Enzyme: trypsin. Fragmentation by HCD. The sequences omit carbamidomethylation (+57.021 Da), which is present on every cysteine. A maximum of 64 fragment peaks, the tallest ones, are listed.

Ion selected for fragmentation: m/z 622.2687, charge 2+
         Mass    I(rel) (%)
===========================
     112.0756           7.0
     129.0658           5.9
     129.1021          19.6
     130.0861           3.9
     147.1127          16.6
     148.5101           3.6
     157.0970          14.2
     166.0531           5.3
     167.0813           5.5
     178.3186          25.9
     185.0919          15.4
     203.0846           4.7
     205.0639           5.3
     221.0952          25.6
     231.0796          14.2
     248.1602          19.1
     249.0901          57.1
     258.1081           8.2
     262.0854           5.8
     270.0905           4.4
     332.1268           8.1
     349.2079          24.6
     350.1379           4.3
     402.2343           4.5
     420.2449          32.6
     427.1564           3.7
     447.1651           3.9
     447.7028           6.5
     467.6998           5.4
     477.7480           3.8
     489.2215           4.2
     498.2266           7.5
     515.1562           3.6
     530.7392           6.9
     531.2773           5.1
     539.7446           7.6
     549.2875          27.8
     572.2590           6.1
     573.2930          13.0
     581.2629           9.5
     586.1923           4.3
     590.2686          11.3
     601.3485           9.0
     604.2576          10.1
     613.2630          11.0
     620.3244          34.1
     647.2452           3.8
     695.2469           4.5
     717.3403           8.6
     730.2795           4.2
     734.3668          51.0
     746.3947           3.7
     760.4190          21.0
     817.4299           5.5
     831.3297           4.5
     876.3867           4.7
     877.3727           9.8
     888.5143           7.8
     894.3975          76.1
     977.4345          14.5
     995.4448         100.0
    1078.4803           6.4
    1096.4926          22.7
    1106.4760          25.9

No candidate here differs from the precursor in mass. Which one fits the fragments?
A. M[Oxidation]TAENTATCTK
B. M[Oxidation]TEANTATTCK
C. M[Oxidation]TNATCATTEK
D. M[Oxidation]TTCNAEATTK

Answer: D

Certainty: firm, 99%
Peak annotations:
m/z 147.1127: y_1 +K
m/z 248.1602: y_2 +T
m/z 349.2079: y_3 +T
m/z 420.2449: y_4 +A
m/z 549.2875: y_5 +E
m/z 620.3244: y_6 +A
m/z 734.3668: y_7 +N
m/z 894.3975: y_8 +C
m/z 447.7028: y_8^2+
m/z 995.4448: y_9 +T
m/z 498.2266: y_9^2+
m/z 1096.4926: y_10 +T
m/z 249.0901: b_2 +M[Oxidation]T
m/z 350.1379: b_3 +T
m/z 695.2469: b_6 +CNA
m/z 129.1021: y_1-18
m/z 130.0861: y_1-17
m/z 402.2343: y_4-18
m/z 531.2773: y_5-18
m/z 717.3403: y_7-17
m/z 876.3867: y_8-18
m/z 877.3727: y_8-17
m/z 977.4345: y_9-18
m/z 489.2215: y_9-18^2+
m/z 1078.4803: y_10-18
m/z 539.7446: y_10-18^2+
m/z 185.0919: b_2-64
m/z 231.0796: b_2-18
m/z 332.1268: b_3-18
m/z 831.3297: b_8-64
m/z 221.0952: a_2
m/z 590.2686: parent-64^2+
m/z 613.2630: parent-18^2+
m/z 262.0854: int. TC
m/z 447.1651: int. TCNA